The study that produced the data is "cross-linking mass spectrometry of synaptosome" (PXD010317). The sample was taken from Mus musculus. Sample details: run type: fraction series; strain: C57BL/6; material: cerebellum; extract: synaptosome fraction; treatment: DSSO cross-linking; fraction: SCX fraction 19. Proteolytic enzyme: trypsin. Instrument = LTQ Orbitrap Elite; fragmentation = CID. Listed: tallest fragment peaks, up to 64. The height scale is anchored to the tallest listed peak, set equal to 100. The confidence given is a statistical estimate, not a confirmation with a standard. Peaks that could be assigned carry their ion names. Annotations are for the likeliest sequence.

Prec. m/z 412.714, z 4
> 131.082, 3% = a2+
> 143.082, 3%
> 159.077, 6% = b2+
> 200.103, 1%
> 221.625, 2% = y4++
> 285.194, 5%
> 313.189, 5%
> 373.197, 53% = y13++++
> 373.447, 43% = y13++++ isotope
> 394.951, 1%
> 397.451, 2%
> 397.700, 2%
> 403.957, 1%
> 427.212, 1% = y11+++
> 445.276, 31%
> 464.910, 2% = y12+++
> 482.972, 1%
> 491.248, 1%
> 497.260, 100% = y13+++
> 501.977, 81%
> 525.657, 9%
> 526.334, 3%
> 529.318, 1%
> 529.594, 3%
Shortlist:
1) ASPLQC(cam)VHIAEGHTK | strong, 90%
Calculated monoisotopic mass: 1646.8199 Da
Intensity explained: 58%
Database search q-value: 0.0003
Observed mass: 1646.827 Da
Stretches of unproven order: A1-S2, Q5-E11, G12-K15